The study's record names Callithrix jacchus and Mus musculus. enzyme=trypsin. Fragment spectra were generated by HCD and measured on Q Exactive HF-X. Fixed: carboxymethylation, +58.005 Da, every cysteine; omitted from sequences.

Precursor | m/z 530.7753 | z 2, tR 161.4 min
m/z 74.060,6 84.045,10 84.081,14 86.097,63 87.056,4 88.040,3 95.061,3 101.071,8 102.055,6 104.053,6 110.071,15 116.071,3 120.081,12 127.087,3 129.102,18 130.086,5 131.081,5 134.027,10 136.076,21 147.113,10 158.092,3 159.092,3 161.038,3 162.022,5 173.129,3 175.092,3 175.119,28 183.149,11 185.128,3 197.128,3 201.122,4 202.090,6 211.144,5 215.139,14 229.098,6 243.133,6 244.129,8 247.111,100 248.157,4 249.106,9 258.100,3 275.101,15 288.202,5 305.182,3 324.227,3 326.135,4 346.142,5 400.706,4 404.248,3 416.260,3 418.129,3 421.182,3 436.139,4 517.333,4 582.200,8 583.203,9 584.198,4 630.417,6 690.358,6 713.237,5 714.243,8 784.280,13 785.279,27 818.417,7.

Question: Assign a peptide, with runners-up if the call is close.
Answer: LEQCLQLR
Confidence in the match: high

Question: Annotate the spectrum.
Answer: 84.045 is Imm-E-H2O | 86.097 is Imm-L/I | 101.071 is Imm-Q | 102.055 is Imm-E | 158.092 is y1-NH3 | 175.119 is y1 | 215.139 is a2 | 243.133 is b2 | 288.202 is y2 | 416.260 is y3 | 690.358 is y5 | 818.417 is y6
Likely interfering peptide: CIAMCMDR/2 at m/z 529.69, with 346.142 is b3 | 421.182 is y3 | 582.200 is y4 | 713.237 is y5 | 784.280 is y6